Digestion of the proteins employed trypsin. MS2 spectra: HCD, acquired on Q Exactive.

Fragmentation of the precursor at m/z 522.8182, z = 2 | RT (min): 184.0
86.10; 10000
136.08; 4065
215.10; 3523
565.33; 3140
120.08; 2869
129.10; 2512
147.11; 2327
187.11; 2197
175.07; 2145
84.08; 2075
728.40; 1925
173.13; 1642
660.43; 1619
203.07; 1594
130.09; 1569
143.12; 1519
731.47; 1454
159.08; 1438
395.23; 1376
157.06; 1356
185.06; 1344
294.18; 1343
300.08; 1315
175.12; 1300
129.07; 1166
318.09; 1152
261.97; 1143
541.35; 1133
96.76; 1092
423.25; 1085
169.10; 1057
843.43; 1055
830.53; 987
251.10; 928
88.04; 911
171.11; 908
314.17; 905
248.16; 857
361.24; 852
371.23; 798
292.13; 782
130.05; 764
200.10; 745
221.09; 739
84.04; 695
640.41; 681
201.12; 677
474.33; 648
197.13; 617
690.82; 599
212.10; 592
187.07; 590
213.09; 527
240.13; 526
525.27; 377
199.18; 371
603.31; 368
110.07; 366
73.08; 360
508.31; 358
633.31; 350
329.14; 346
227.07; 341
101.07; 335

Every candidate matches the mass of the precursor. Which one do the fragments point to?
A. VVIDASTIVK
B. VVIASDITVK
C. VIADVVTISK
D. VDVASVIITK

VDVASVIITK, labeled D. Counting the matched b and y ions gives 1 for A, 1 for B, 1 for C and 9 for D.

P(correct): 99%
Assigned peaks:
84.08 imm K-NH3
86.10 imm L/I
88.04 imm D
129.10 y1-H2O
130.09 y1-NH3
147.11 y1
187.11 a2
215.10 b2
248.16 y2
314.17 b3
361.24 y3
371.23 ASVI internal
474.33 y4
660.43 y6
731.47 y7
830.53 y8